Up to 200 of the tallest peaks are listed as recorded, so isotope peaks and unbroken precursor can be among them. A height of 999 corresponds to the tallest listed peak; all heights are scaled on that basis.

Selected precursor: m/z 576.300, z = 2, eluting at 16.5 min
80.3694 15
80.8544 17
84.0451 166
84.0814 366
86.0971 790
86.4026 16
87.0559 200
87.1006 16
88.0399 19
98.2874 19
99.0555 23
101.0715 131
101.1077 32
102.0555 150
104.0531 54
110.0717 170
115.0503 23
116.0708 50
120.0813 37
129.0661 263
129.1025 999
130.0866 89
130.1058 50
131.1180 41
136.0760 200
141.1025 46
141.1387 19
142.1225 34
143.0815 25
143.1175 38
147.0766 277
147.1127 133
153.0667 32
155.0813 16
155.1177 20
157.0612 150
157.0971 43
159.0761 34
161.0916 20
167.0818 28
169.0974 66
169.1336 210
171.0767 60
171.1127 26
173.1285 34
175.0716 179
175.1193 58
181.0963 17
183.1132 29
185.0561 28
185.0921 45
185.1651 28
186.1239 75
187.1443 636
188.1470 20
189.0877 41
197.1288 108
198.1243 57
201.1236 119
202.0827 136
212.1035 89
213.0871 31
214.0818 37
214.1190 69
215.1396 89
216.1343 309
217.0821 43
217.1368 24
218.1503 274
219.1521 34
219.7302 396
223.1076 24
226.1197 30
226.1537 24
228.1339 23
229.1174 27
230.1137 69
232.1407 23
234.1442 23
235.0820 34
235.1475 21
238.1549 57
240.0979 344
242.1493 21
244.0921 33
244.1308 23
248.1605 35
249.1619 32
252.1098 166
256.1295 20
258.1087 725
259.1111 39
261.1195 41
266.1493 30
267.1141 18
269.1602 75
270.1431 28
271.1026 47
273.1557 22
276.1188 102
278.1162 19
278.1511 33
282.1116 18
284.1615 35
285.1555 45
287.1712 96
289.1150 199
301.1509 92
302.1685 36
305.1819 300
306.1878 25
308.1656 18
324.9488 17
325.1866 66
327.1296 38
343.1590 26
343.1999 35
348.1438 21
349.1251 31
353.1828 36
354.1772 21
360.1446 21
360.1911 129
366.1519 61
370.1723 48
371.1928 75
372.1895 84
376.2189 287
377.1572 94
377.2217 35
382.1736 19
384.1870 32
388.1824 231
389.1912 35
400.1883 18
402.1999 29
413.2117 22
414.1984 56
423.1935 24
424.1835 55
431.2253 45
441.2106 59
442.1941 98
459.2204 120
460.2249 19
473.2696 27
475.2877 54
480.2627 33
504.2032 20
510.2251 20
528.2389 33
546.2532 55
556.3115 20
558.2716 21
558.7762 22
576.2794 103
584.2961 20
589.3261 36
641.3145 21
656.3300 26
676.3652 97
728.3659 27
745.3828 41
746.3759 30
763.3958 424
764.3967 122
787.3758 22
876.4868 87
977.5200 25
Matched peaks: y1 +K = 147.1127; y2 +T = 248.1605; y3 +G = 305.1819; y4 +A = 376.2189; b1 +[Formyl]-Q = 157.0612; b2 +S = 244.0921; y1-H2O = 129.1025; y1-NH3 = 130.0866; y3-H2O = 287.1712; y9-H2O = 977.5200; a1 = 129.0661; imm(Q-NH3) = 84.0451; imm(K-NH3) = 84.0814; imm(Q) = 101.0715; imm(K) = 101.1077; imm(Y) = 136.0760; y1-H2O M+1 = 130.1058; y3 M+1 = 306.1878; y4 M+1 = 377.2217
Rank 1: [Formyl]-QSRGYRAGTK
Assignment confidence: outside chance
Measured neutral mass: 1150.585 Da

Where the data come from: Sample from Plasmodium falciparum 3D7. Sample conditions: genotype: episomal PfRbx1-myc expression; treatment: Myc-Trap immunoprecipitation; extract: anti-Myc immunoprecipitate eluate. The protease here was trypsin. Instrument: Q Exactive HF; fragmentation: HCD.